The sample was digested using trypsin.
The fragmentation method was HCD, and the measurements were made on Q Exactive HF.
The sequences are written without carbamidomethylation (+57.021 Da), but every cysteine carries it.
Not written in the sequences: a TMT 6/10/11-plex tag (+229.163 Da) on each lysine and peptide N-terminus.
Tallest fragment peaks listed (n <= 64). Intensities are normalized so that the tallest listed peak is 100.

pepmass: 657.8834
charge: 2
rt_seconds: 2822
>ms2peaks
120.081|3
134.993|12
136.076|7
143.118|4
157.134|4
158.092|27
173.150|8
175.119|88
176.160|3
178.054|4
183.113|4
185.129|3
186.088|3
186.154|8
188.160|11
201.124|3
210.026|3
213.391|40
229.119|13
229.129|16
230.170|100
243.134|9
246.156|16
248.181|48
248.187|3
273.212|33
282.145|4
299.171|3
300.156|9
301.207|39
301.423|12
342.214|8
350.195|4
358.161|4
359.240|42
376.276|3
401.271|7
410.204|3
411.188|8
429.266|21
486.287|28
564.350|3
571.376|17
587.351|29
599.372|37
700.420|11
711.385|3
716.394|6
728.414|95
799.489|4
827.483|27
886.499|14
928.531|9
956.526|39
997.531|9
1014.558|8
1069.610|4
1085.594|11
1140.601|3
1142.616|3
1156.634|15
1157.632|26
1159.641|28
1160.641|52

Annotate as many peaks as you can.
m/z 175.119: y1 +R
m/z 246.156: y2 +A
m/z 359.240: y3 +L
m/z 587.351: y5 +VE
m/z 716.394: y6 +E
m/z 886.499: y8 +GL
m/z 1014.558: y9 +Q
m/z 301.207: b1 +A
m/z 429.266: b2 +Q
m/z 486.287: b3 +G
m/z 599.372: b4 +L
m/z 728.414: b5 +E
m/z 827.483: b6 +V
m/z 956.526: b7 +E
m/z 1069.610: b8 +L
m/z 158.092: y1-NH3
m/z 229.129: y2-NH3
m/z 342.214: y3-NH3
m/z 997.531: y9-NH3
m/z 711.385: b5-NH3
m/z 273.212: a1
m/z 401.271: a2
m/z 571.376: a4
m/z 700.420: a5
m/z 799.489: a6
m/z 928.531: a7
m/z 157.134: LA-CO internal
m/z 185.129: LA internal
m/z 186.088: QG internal
m/z 201.124: EV-CO internal
m/z 229.119: EV internal
m/z 243.134: LE internal
m/z 282.145: GLE-H2O internal
m/z 299.171: QGL internal
m/z 300.156: GLE internal
m/z 358.161: EVE internal
m/z 230.170: intact tag

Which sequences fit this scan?
AQGLEVELAR, 0.99